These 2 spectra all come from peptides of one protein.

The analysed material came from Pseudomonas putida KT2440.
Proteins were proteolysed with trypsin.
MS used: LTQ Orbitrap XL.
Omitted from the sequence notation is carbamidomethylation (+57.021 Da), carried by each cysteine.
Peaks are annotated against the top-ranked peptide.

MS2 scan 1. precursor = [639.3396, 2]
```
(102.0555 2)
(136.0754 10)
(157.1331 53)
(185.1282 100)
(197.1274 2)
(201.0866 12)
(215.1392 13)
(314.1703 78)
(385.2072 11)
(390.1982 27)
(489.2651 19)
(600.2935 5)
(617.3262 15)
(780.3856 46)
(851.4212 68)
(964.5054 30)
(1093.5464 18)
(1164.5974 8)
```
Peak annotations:
390.1982,y3
489.2651,y4
617.3262,y5
780.3856,y6
851.4212,y7
964.5054,y8
1093.5464,y9
1164.5974,y10
185.1282,b2
314.1703,b3
600.2935,y5-NH3
157.1331,a2
201.0866,int. AE
385.2072,int. AEIA
102.0555,E immonium
136.0754,Y immonium
Best hit: LAEIAYQVNEK
Confidence in the match: 99%

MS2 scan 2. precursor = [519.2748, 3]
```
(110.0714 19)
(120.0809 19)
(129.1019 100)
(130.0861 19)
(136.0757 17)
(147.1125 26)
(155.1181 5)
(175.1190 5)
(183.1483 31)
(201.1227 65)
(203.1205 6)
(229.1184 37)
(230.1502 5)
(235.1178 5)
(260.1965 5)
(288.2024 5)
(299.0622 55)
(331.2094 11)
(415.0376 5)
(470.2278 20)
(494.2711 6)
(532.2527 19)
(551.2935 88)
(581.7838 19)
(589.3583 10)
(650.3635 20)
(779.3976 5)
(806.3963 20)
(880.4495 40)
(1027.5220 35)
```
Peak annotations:
175.1190,y1
331.2094,y3
494.2711,y4
551.2935,y5
650.3635,y6
779.3976,y7
880.4495,y8
1027.5220,y9
229.1184,b2
201.1227,a2
230.1502,int. TK
120.0809,F immonium
136.0757,Y immonium
Best hit: VEATKFTEVGYVGR
Confidence in the match: 99%

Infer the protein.
ATP-dependent protease ATPase subunit HslU (hslU, Q88D27).

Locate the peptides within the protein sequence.
VEATKFTEVGYVGR (80-93), LAEIAYQVNEK (376-386).

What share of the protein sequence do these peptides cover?
They cover 6% of the protein, 25 of its 447 residues.